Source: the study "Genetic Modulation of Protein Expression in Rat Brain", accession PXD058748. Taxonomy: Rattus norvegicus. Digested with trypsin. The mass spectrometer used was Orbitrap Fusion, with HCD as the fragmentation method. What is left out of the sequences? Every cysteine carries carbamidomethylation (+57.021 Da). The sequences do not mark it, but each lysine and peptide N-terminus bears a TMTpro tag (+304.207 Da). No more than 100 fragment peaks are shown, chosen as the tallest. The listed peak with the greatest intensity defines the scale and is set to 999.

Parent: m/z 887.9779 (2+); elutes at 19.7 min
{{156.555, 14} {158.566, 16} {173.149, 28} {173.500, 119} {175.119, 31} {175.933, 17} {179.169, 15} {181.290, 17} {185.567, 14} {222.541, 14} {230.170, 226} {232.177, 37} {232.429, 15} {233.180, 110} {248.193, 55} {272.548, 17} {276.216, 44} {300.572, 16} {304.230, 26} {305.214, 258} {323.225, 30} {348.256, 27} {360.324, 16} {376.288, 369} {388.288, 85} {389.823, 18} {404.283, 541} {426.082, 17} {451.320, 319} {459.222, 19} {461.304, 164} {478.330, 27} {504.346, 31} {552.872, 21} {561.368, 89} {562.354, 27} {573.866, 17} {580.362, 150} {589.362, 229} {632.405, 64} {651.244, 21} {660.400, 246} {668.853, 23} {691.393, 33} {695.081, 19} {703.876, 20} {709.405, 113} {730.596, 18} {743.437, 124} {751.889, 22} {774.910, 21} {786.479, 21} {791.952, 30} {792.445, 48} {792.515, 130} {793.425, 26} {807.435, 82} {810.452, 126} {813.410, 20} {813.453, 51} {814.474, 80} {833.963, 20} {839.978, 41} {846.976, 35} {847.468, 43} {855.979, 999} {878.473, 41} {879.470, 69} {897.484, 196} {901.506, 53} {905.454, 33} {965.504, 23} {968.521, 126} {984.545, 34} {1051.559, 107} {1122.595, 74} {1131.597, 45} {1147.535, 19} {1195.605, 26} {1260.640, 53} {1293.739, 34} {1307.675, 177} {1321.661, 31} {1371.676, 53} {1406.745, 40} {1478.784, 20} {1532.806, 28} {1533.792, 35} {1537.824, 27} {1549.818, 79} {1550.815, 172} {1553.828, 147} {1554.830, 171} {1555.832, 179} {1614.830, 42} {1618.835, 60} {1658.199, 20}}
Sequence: VGQAM[+15.9949]ASTEEK [99%]
Mods: oxidation on M5 | Chemical formula: C62[13C]14H129N15[15N]4O26S | Theoretical neutral mass: 1773.9428 Da | Intensity explained: 64% | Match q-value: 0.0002 | Protein match: Dolichyl-diphosphooligosaccharide--protein glycosyltransferase subunit STT3A (Stt3a, A0A8I6AND0) | Protein's organism: Rattus norvegicus | Order taken from the database: none
Explained peaks:
- cleaved tag, 305.214
- a1, 376.288
- b1, 404.283
- y1, 451.320
- b2, 461.304
- a3, 561.368
- y2-H2O, 562.354
- y2, 580.362
- b3, 589.362
- a4, 632.405
- b4, 660.400
- y3-H2O, 691.393
- y3, 709.405
- b5-CH4SO, 743.437
- y4-H2O, 792.445
- y4-NH3, 793.425
- b5, 807.435
- y4, 810.452
- b6-CH4SO, 814.474
- parent-CH4SO(2+), 855.979
- b6, 878.473
- parent-NH3(2+), 879.470
- y5, 897.484
- b7-CH4SO, 901.506
- b7, 965.504
- y6, 968.521
- y7-CH4SO, 1051.559
- y8-CH4SO, 1122.595
- b9-CH4SO, 1131.597
- b9, 1195.605
- b10-CH4SO, 1260.640
- y10-CH4SO, 1307.675
- y10, 1371.676